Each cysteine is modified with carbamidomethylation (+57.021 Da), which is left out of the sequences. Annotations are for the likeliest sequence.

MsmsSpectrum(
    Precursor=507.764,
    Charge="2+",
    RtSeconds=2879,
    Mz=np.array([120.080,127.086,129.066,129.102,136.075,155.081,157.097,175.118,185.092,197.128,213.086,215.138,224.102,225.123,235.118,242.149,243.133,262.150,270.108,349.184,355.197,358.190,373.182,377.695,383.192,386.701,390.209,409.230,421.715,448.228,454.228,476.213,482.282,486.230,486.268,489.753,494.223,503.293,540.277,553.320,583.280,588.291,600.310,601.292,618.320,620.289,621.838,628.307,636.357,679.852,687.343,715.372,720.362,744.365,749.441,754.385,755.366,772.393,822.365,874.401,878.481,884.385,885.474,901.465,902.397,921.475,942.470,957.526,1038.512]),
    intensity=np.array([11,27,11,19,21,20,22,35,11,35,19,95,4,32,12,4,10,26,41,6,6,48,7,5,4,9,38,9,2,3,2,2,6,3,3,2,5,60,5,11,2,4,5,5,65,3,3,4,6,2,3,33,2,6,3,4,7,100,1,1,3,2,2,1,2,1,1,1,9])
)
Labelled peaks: [(175.118, "y1"), (262.150, "y2"), (390.209, "y3"), (503.293, "y4"), (618.320, "y5"), (715.372, "y6"), (358.190, "y6^2"), (772.393, "y7"), (386.701, "y7^2"), (885.474, "y8"), (243.133, "b2"), (373.182, "y3-NH3"), (486.268, "y4-NH3"), (600.310, "y5-H2O"), (601.292, "y5-NH3"), (349.184, "y6-H2O^2"), (754.385, "y7-H2O"), (755.366, "y7-NH3"), (377.695, "y7-H2O^2"), (225.123, "b2-H2O"), (494.223, "b5-H2O"), (215.138, "a2"), (127.086, "internal-GP-CO"), (155.081, "internal-GP"), (185.092, "internal-PD-CO"), (213.086, "internal-PD"), (242.149, "internal-LQ"), (270.108, "internal-GPD"), (383.192, "internal-LGPD"), (454.228, "internal-PDLQ")]
Putative IDs:
  ELGPDLQSR (confidence 0.99)
Mods: none | Calculated mass: 1013.5142 Da | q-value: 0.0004 | Protein: Microtubule cross-linking factor 1 (MTCL1, Q9Y4B5) | Residues: 931-939 | Measured neutral mass: 1013.513 Da | Residues whose order the peaks leave open: none

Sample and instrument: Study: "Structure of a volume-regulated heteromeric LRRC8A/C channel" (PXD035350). The study covers Homo sapiens and Mus musculus. Affinity-purified LRRC8A/C volume-regulated anion channel complexes from HEK293 cells (endogenous or overexpressed) were analysed by targeted mass spectrometry. Heavy-labelled reference peptides were used to determine the absolute ratio of LRRC8A to LRRC8C subunits. Affinity-purified complexes digested with iST kit, heavy peptides spiked in; nanoUPLC C18 column, 60 min gradient, Orbitrap Exploris 480 in PRM mode and DDA. Proteins were digested with trypsin. For these measurements the instrument was Orbitrap Exploris 480.